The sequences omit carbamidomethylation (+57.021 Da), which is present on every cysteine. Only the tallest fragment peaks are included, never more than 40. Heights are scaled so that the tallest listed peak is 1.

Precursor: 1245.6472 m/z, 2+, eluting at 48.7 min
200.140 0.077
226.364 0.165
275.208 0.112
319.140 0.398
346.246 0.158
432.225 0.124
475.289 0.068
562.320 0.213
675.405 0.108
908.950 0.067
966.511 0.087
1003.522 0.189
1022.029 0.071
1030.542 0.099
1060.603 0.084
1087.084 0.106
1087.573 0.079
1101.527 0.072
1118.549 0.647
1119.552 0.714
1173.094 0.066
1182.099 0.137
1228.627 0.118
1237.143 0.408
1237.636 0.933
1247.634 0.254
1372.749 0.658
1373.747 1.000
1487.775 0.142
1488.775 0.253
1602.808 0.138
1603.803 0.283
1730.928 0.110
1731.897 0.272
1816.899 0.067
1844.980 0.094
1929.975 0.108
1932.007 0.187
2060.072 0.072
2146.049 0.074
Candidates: no peptide assigned

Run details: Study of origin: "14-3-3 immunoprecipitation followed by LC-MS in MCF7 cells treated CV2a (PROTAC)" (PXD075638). Organism(s): Homo sapiens. Pan-14-3-3 antibody immunoprecipitation from 1 mg lysate on protein A/G magnetic beads, on-bead trypsin digestion, C18 desalting; nanoLC C18 50 cm, 68 min gradient, Orbitrap Exploris 480, DDA HCD positive mode. Experimental condition: strain: MCF7; material: cells; extract: pan-14-3-3 immunoprecipitation. Proteins were subjected to digestion with trypsin. Fragmentation: HCD; instrument: Orbitrap Exploris 480.